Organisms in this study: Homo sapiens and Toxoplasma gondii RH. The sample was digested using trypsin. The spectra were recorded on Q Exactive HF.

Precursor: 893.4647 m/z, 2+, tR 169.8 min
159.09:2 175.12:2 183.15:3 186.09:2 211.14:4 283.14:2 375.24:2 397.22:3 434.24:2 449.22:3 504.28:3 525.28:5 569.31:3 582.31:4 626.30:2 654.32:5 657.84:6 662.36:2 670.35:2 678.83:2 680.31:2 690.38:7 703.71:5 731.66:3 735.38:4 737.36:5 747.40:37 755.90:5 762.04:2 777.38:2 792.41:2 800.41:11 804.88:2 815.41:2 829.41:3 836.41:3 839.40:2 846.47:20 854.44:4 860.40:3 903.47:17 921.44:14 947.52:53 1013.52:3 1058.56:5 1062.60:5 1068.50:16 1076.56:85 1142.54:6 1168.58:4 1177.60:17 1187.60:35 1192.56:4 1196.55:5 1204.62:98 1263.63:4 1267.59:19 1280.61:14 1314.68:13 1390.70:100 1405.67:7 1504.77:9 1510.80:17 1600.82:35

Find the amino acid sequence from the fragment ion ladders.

The precursor ion at m/z 893.4647 carries charge 2+, so its neutral mass is 1784.915 Da.

We read the y series from the C-terminus, starting from water plus a proton (19.018):
y1 175.12: +156.10 = R
y3 375.24: +200.12 = a gap (could be L/I + S, or T + V, in either order)
y4 504.28: +129.04 = E
y6 690.38: +186.10 = a gap (could be S + V, in either order)
y7 747.40: +57.02 = G
y8 846.47: +99.07 = V
y9 947.52: +101.05 = T
y10 1076.56: +129.04 = E
y11 1204.62: +128.06 = Q
y12 1390.70: +186.08 = W
y14 1600.82: +210.12 = a gap (could be L/I + P, in either order)
Step from the last y ion to MH+: 185.10 = a gap (could be G + K, in either order)

b ladder, starting at 1.007 for a proton, read from the N-terminus:
b2 186.09: +185.08 = a gap (could be A + N, or G + Q, in either order)
b3 283.14: +97.05 = P
b5 582.31: +299.17 = a gap (could be L/I + W, in either order)
b7 839.40: +257.09 = a gap (could be C(+57.02) + P, or E + Q, in either order)

Between the cleavages of b 283.14 and y 1390.70, by the precursor mass: 113.09 = L/I

The steps fix <185.08>PLWQETVG<186.10>E<200.12>R, where a mass stands for residues that they leave open. Leu and Ile weigh the same, so both are written L.

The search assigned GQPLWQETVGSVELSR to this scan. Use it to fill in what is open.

185.08 = GQ (calculated 185.080)
186.10 = SV (calculated 186.100)
200.12 = LS (calculated 200.116)
Its calculated mass is 1784.906 Da, and the precursor gives 1784.915.

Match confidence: 0.99
Fragment assignments: 159.09 -> immonium W, 175.12 -> y1, 183.15 -> internal PL-28, 186.09 -> b2, 211.14 -> internal PL, 283.14 -> b3, 375.24 -> y3, 397.22 -> internal PLW, 504.28 -> y4, 525.28 -> internal QPLW, 582.31 -> b5, 654.32 -> internal PLWQE, 690.38 -> y6, 747.40 -> y7, 792.41 -> y14-17^2, 839.40 -> b7, 846.47 -> y8, 947.52 -> y9, 1058.56 -> y10-18, 1076.56 -> y10, 1187.60 -> y11-17, 1204.62 -> y11, 1390.70 -> y12, 1600.82 -> y14